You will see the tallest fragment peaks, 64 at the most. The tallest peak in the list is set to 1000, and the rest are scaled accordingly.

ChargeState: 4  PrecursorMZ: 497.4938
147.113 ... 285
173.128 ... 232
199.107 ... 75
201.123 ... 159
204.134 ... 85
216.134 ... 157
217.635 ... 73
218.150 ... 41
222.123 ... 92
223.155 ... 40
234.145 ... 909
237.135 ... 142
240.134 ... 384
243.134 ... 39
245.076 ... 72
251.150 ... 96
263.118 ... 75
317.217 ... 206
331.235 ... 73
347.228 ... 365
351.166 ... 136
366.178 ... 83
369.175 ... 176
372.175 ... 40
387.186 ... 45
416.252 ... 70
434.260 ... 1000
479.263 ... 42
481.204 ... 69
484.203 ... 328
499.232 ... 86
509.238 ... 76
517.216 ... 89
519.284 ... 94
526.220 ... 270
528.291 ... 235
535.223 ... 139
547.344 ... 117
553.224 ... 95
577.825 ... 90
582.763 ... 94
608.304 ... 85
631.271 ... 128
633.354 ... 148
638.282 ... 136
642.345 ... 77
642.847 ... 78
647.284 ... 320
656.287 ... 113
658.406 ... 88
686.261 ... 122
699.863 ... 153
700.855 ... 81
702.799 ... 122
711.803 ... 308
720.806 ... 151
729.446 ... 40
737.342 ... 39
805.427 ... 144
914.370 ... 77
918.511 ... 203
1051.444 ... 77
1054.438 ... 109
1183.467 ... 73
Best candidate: EKEDSDEVHLEELSLSK
Reliability: 99%
Elemental formula: C83H135N21O35 | Matched intensity: 79% | Bond coverage: 13 of 16 | Organism: Homo sapiens
Peak assignments:
147.113 ... 285 (y1)
173.128 ... 232 (internal LS-CO)
199.107 ... 75 (?)
201.123 ... 159 (internal LS)
204.134 ... 85 (?)
216.134 ... 157 (y2-H2O)
217.635 ... 73 (y4^2)
218.150 ... 41 (?)
222.123 ... 92 (?)
223.155 ... 40 (internal HL-CO)
234.145 ... 909 (y2)
237.135 ... 142 (internal VH)
240.134 ... 384 (b2-H2O)
243.134 ... 39 (internal LE)
245.076 ... 72 (internal ED)
251.150 ... 96 (internal HL)
263.118 ... 75 (?)
317.217 ... 206 (?)
331.235 ... 73 (?)
347.228 ... 365 (y3)
351.166 ... 136 (?)
366.178 ... 83 (internal EVH)
369.175 ... 176 (b3-H2O)
372.175 ... 40 (internal LEE)
387.186 ... 45 (b3)
416.252 ... 70 (y4-H2O)
434.260 ... 1000 (y4)
479.263 ... 42 (internal EVHL)
481.204 ... 69 (internal DEVH)
484.203 ... 328 (b4-H2O)
499.232 ... 86 (?)
509.238 ... 76 (internal HLEE)
517.216 ... 89 (?)
519.284 ... 94 (y9-H2O^2)
526.220 ... 270 (b9-H2O^2)
528.291 ... 235 (y9^2)
535.223 ... 139 (b9^2)
547.344 ... 117 (y5)
553.224 ... 95 (?)
577.825 ... 90 (y10^2)
582.763 ... 94 (b10-H2O^2)
608.304 ... 85 (?)
631.271 ... 128 (?)
633.354 ... 148 (?)
638.282 ... 136 (?)
642.345 ... 77 (y11^2)
642.847 ... 78 (y11^2+i)
647.284 ... 320 (b11-H2O^2)
656.287 ... 113 (b11^2)
658.406 ... 88 (?)
686.261 ... 122 (b6-H2O)
699.863 ... 153 (y12^2)
700.855 ... 81 (?)
702.799 ... 122 (?)
711.803 ... 308 (b12-H2O^2)
720.806 ... 151 (b12^2)
729.446 ... 40 (?)
737.342 ... 39 (?)
805.427 ... 144 (y7)
914.370 ... 77 (b8-H2O)
918.511 ... 203 (y8)
1051.444 ... 77 (b9-H2O)
1054.438 ... 109 (?)
1183.467 ... 73 (?)

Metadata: The sample was obtained from Homo sapiens. Recorded for this sample: material: peripheral blood mononuclear cell nuclear extract; treatment: none (nuclear proteome); extract: nuclear extract, FASP digest; method: label-free, SAX fractionation; fraction: SAX pH 3. Method used for fragmentation: HCD.